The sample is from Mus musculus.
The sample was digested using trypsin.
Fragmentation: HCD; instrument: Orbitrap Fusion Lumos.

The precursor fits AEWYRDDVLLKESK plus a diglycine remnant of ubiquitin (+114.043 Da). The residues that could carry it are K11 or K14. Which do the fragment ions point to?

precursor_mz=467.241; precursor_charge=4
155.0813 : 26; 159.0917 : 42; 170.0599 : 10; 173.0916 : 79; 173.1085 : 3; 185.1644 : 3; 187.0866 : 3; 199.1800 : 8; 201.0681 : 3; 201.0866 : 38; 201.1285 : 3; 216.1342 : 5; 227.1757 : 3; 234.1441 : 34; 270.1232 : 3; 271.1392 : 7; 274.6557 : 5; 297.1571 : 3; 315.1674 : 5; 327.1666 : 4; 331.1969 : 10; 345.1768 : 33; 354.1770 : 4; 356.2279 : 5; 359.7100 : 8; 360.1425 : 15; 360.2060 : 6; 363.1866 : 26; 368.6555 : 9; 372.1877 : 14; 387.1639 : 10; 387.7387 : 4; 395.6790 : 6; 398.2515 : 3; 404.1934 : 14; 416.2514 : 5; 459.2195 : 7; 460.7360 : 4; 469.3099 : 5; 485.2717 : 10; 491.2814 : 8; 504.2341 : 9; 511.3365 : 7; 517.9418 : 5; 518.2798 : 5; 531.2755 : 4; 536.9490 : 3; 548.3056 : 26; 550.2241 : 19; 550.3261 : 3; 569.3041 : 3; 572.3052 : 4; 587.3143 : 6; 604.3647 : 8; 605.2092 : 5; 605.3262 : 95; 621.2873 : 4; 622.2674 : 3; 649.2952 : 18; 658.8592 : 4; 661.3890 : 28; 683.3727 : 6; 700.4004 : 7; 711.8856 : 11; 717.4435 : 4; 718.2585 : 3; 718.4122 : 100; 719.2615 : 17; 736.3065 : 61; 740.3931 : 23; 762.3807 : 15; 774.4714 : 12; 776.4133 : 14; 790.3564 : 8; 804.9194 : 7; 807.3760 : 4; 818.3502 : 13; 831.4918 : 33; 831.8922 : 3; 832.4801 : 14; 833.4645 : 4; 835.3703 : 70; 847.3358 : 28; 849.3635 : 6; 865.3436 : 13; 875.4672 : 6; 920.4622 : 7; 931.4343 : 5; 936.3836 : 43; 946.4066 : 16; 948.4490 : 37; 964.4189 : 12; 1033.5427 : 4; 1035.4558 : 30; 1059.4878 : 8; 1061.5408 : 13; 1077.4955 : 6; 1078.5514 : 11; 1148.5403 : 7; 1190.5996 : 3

Checked against y2 at 234.1441 and y3 at 363.1866: K11 fits, no fit for K14. The peptide is AEWYRDDVLLK(+114.04)ESK; the site is K11.

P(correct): 0.99
What each peak is: immonium W (159.0917), a2 (173.0916), internal-LL-28 (199.1800), b2 (201.0866), y2-18 (216.1342), internal-LL (227.1757), y2 (234.1441), y3-18 (345.1768), internal-K(+114.04)E-18 (354.1770), internal-LK(+114.04) (356.2279), y5^2 (359.7100), y3 (363.1866), internal-K(+114.04)E (372.1877), b3 (387.1639), y6^2 (416.2514), internal-K(+114.04)ES (459.2195), internal-LLK(+114.04) (469.3099), internal-LK(+114.04)E (485.2717), b4 (550.2241), y9-17^2 (572.3052), y4-18 (587.3143), y4 (605.3262), y10^2 (658.8592), y5-18 (700.4004), y5 (718.4122), y11^2 (740.3931), y6 (831.4918), b7 (936.3836), b8 (1035.4558), b9 (1148.5403)